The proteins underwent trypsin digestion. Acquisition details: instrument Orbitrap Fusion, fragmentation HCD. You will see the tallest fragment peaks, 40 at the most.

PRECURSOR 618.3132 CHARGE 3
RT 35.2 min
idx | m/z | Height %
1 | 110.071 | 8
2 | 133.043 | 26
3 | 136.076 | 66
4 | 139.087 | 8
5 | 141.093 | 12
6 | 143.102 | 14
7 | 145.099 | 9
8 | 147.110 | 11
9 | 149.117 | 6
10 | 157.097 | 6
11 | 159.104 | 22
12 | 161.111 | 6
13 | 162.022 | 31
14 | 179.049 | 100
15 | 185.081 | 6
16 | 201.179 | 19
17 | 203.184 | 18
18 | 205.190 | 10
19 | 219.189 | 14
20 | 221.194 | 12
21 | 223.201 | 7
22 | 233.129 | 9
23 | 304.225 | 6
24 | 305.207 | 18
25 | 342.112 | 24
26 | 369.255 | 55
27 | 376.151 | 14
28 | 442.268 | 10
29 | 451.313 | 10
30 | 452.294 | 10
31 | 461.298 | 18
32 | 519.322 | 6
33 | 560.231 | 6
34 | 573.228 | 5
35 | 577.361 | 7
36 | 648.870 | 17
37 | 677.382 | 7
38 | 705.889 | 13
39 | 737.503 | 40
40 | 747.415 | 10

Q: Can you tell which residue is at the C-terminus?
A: Cysteine (C).

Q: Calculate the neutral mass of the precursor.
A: 1851.918 Da = 3 × (m/z − 1.00728).

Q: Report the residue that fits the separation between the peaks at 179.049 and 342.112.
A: The residue matching the gap of 163.063 is tyrosine (Y), residue mass 163.063.

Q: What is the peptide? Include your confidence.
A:
1. (+304.21)-K(+304.21)PSPYDGGTYC(+57.02) 99%

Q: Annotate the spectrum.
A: {"y1": 179.049, "imm. Y": 136.076, "b1^2+": 369.255, "b1": 737.503, "imm. C(cam)": 133.043, "y2": 342.112, "b3^2+": 461.298, "b6^2+": 648.870, "internal PYD": 376.151, "b8^2+": 705.889, "b3-18^2+": 452.294, "b9-18^2+": 747.415, "b7^2+": 677.382, "internal PSPYD": 560.231}

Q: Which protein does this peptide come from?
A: Myosin-binding protein C, slow-type (MYBPC1, A0A4X1T308), residues 1183 to 1193 (not unique: other genes encoding it, 5).

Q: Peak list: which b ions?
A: b1, b3, b6, b7 and b8.

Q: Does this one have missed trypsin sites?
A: Count: 0.

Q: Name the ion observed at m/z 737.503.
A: The peak at m/z 737.503 is assigned to b1, which represents the first residue (K), charge 1+.